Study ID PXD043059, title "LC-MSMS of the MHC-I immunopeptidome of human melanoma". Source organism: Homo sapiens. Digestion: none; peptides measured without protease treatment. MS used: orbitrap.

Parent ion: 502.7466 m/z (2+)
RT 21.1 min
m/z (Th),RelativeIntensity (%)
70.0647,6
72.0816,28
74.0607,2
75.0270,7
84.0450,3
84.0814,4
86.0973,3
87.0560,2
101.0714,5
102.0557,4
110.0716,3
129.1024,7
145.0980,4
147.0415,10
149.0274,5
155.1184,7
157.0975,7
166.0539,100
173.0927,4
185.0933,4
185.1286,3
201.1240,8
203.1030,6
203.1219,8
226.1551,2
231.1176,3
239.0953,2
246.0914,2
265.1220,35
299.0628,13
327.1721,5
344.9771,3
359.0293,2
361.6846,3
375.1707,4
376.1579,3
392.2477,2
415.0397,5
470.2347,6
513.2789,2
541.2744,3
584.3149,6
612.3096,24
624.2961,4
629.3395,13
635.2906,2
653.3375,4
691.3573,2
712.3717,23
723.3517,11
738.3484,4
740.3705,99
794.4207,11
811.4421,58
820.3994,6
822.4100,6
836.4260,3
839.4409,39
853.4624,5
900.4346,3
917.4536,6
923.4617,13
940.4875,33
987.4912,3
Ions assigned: y(1) +M(+15.99) (166.0539), y(2) +V (265.1220), y(6) (691.3573), y(7) +E (820.3994), y(8) +P (917.4536), b(2) +SP (185.0933), b(4) +ER (470.2347), b(5) +A (541.2744), b(6) +A (612.3096), b(7) +Q (740.3705), b(8) +V (839.4409), y(2)-CH4SO (201.1240), y(3)-H2O (375.1707), y(3)-NH3 (376.1579), y(8)-NH3 (900.4346), b(7)-H2O 2+ (361.6846), b(8)-NH3 (822.4100), a(2) (157.0975), a(5) (513.2789), a(6) (584.3149), a(7) (712.3717), a(8) (811.4421), internal PERAAQ (653.3375), immonium P (70.0647), immonium V (72.0816), immonium E-H2O (84.0450), immonium Q (101.0714), immonium E (102.0557)
Sequence: SPERAAQVM(+15.99) (confidence 0.99)
Mods: oxidation on M9
Molecular formula: C40H69N13O15S
Calculated monoisotopic mass: 1003.4757 Da
Backbone bonds with an ion: 8 of 8
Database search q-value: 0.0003
Precursor neutral mass: 1003.479 Da